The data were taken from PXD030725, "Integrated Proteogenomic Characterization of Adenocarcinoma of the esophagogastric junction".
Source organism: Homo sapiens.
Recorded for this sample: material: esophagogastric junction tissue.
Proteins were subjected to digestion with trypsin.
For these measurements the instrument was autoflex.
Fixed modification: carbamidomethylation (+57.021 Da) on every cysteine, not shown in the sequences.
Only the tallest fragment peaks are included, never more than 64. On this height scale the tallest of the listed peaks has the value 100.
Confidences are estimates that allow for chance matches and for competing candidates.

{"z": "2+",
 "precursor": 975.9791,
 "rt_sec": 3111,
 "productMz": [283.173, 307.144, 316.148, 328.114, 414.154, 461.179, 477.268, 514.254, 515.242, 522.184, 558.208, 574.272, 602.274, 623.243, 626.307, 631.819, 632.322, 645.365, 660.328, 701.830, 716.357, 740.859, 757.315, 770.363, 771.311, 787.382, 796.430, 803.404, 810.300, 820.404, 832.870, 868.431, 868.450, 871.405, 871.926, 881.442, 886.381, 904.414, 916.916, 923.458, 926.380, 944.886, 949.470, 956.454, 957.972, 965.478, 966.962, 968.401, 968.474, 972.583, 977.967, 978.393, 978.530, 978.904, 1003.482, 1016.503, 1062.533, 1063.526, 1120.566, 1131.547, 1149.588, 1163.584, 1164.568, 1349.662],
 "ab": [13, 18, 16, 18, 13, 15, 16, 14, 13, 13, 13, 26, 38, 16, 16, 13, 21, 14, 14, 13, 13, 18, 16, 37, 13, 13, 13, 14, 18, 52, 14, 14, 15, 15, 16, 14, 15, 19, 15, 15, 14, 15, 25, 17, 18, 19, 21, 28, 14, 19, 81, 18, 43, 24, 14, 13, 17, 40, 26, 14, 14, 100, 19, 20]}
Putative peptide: SEQSGLSVTLESTGLADEK
Probability correct: 0.90
Elemental formula: C80H135N21O35
Monoisotopic mass: 1949.9429 Da
Precursor mass error: +0.4 ppm
Share of listed intensity explained: 31%
Bonds covered: 6 of 18
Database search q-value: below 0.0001
Species: Homo sapiens
Stretches of unproven order: S1-L6, L10-E11, S12-T13, G14-K19
Peak labels: 328.114 -> b3-NH3, 414.154 -> b4-H2O, 602.274 -> b6, 631.819 -> y12++, 632.322 -> y6, 716.357 -> y7-NH3, 770.363 -> b8-H2O, 820.404 -> y8, 871.405 -> b9-H2O, 923.458 -> y18-H2O++, 966.962 -> prec-H2O++, 1062.533 -> y10, 1131.547 -> b11, 1163.584 -> y11, 1349.662 -> y13